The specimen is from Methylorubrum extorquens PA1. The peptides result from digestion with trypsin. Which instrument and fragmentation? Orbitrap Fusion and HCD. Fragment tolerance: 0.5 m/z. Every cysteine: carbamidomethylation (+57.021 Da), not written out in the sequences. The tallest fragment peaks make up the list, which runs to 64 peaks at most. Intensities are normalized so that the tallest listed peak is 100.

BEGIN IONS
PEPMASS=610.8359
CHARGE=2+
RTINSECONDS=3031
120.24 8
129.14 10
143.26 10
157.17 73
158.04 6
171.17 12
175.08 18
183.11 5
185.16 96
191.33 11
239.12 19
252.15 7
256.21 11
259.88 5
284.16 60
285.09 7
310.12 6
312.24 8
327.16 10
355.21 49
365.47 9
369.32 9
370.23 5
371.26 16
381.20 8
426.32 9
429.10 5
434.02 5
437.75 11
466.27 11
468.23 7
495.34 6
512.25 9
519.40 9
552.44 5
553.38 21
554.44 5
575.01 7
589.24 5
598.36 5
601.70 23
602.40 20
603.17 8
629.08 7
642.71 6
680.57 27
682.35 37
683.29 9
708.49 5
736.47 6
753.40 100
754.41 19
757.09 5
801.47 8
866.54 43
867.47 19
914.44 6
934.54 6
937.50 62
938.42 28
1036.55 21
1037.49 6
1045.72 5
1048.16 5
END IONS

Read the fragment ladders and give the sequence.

Given a precursor m/z of 610.8359 and a charge of 2+, the neutral mass equals 1219.657 Da.

We read the y series from the C-terminus, starting from water plus a proton (19.018):
y1 175.08: +156.06 = R
y3 466.27: +291.19 = a gap, perhaps C(+57.02) + M, or K/Q + Y
y4 553.38: +87.11 = S
y5 682.35: +128.97 = E
y6 753.40: +71.05 = A
y7 866.54: +113.14 = L/I
y8 937.50: +70.96 = A
y9 1036.55: +99.05 = V
What remains between the final y ion and the whole peptide (MH+)? 184.11 = a gap, perhaps A + L/I, or P + S

From a start of one proton (1.007), the b ions read from the N-terminal end:
b2 185.16: +184.15 = a gap, perhaps A + L/I, or P + S
b3 284.16: +99.00 = V
b4 355.21: +71.05 = A
b5 468.23: +113.02 = L/I

So far the sequence reads [184.15]VALAES[291.19]R, with masses in place of the unread parts. Any L could be I.

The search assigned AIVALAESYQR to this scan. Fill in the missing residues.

Gap 184.15 -> AI (184.121)
Gap 291.19 -> YQ (291.122)
Whole peptide: calculated 1219.656 Da, measured 1219.657.

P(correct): 0.99
Peak labels:
175.08 → y1
466.27 → y3
553.38 → y4
682.35 → y5
753.40 → y6
866.54 → y7
937.50 → y8
1036.55 → y9
185.16 → b2
284.16 → b3
355.21 → b4
468.23 → b5
157.17 → a2
256.21 → a3
601.70 → precursor-H2O^2
554.44 → y4 13C
683.29 → y5 13C
754.41 → y6 13C
867.47 → y7 13C
938.42 → y8 13C
1037.49 → y9 13C